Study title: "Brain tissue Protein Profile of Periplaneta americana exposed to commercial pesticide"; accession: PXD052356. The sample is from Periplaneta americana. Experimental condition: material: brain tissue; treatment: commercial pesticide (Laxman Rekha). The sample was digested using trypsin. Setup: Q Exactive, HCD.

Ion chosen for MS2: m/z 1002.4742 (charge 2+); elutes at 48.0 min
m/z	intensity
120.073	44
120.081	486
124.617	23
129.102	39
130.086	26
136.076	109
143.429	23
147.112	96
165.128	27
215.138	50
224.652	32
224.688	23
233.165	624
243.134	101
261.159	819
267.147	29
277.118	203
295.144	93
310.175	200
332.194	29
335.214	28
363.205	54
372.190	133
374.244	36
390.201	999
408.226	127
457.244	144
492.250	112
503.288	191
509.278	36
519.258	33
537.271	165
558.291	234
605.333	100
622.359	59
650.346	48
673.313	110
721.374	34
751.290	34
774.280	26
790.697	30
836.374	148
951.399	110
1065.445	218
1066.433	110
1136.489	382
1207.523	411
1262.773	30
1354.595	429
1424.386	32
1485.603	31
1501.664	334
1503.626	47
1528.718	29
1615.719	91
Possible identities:
1. LFELFFAANDYDTFYK | 99%
PTMs: none; Chemical formula: C99H130N18O27; Intensity explained: 87%; Bond coverage: 14 of 15; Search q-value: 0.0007; Residues the ladder does not order: L1-F2
Fragment annotation: 147.112 -> y_1; 310.175 -> y_2; 457.244 -> y_3; 558.291 -> y_4; 673.313 -> y_5; 836.374 -> y_6; 951.399 -> y_7; 1065.445 -> y_8; 1136.489 -> y_9; 1207.523 -> y_10; 1354.595 -> y_11; 1501.664 -> y_12; 261.159 -> b_2; 390.201 -> b_3; 503.288 -> b_4; 650.346 -> b_5; 129.102 -> y_1-H2O; 130.086 -> y_1-NH3; 372.190 -> b_3-H2O; 233.165 -> a_2; 622.359 -> a_5; 215.138 -> int EL-CO; 243.134 -> int EL; 267.147 -> int FF-CO; 277.118 -> int FE; 295.144 -> int FF; 408.226 -> int LFF; 537.271 -> int FELF; 120.081 -> imm. F; 136.076 -> imm. Y